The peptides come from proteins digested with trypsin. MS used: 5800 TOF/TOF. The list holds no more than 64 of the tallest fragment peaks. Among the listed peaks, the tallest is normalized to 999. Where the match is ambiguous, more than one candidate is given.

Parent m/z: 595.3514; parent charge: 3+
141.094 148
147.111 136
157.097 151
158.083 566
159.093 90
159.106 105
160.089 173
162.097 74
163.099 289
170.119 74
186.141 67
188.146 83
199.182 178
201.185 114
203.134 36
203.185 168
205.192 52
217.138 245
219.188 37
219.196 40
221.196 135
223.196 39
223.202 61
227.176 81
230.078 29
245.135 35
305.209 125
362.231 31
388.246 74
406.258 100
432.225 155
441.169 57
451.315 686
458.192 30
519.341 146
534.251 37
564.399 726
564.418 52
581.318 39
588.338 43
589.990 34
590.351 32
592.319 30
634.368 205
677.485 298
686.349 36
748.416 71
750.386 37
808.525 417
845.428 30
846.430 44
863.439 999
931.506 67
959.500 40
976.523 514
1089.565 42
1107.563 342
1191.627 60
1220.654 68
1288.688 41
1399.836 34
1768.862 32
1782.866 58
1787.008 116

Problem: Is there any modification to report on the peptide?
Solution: Yes, record an iTRAQ 8-plex tag on the N-terminus and an iTRAQ 8-plex tag on K10.

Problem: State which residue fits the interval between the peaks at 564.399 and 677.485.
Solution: The distance between the peaks is 113.086, which fits the residue mass of leucine or isoleucine (L/I), 113.084.

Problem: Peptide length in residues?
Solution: Number of residues: 10.

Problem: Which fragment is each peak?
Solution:
ion	m/z
y1 +K[iTRAQ8plex]	451.32
y2 +I	564.40
y3 +L	677.49
y4 +M	808.53
b1 +[iTRAQ8plex]-T	406.26
b2 +L	519.34
b3 +D	634.37
b4 +N	748.42
b5 +D	863.44
b6 +I	976.52
b7 +M	1107.56
b8 +L	1220.65
b5-H2O	845.43
b6-NH3	959.50
b7-H2O	1089.57
LI-CO internal	199.18
LI internal	227.18
DN internal	230.08
tag ion	305.21

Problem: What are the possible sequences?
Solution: {"[iTRAQ8plex]-TLDNDIMLIK[iTRAQ8plex]": "high, 99%"}

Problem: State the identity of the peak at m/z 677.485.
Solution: The peak at m/z 677.485 is y3: the last 3 residues (LIK), charge 1+.

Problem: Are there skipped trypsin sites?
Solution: None were missed.

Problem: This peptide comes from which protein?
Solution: Anionic trypsin-2 (Prss2, P07146), residues 103 to 112; number of other genes with the same peptide: 3.

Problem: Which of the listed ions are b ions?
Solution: b1, b2, b3, b4, b5, b6, b7 and b8.